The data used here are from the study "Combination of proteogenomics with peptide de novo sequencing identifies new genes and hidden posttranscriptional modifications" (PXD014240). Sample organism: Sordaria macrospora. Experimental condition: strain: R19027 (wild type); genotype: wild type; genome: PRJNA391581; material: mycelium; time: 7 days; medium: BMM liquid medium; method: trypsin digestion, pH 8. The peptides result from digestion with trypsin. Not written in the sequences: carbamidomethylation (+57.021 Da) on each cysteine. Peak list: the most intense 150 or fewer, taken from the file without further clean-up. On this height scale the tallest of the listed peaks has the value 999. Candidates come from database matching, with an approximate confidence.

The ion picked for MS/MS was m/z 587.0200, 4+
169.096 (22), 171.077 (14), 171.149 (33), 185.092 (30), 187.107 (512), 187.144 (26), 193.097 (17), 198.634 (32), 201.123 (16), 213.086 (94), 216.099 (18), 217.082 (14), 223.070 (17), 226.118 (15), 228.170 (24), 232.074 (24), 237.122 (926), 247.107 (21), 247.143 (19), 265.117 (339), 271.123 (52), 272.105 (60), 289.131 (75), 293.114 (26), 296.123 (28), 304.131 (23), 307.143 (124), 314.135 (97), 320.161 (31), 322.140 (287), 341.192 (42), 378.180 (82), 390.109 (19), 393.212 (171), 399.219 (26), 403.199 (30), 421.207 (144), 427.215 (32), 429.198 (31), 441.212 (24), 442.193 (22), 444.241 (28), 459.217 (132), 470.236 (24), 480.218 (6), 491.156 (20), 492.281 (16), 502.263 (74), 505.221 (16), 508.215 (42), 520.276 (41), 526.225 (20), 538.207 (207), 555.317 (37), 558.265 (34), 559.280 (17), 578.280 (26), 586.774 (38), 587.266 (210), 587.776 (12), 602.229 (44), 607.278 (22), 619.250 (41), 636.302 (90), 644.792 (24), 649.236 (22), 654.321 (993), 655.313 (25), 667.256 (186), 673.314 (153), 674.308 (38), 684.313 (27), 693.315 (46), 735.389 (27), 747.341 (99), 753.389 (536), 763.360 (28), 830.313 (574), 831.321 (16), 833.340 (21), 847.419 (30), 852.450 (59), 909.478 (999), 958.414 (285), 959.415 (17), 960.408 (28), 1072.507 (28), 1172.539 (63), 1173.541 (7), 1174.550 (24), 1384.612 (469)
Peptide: DVKTNDCKPDTLKYECACK
Probability correct: 0.99
Formula: C96H157N27O35S3; Intensity explained: 35%; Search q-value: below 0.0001; Source protein: DUF7707 domain-containing protein (SMACR_04937, A0A8S8ZJC3); Taxon: Sordaria macrospora; Observed mass: 2344.051 Da
Fragment ions:
a2: 187.107
y2-H2O: 289.131
internal PDT-H2O: 296.123
y2: 307.143
internal PDT: 314.135
y3: 378.180
internal NDC: 390.109
internal KYE-H2O: 403.199
internal KYE: 421.207
b4-NH3: 427.215
b4: 444.241
internal KTND: 459.217
internal TNDC: 491.156
y4: 538.207
y13(3+): 558.265
y5-H2O: 649.236
b6-H2O: 655.313
y5: 667.256
b6: 673.314
y11-NH3(2+): 684.313
y6: 830.313
y6 iso1: 831.321
b7: 833.340
y7: 958.414
y7 iso1: 959.415
y9: 1172.539
y9 iso1: 1173.541
y11: 1384.612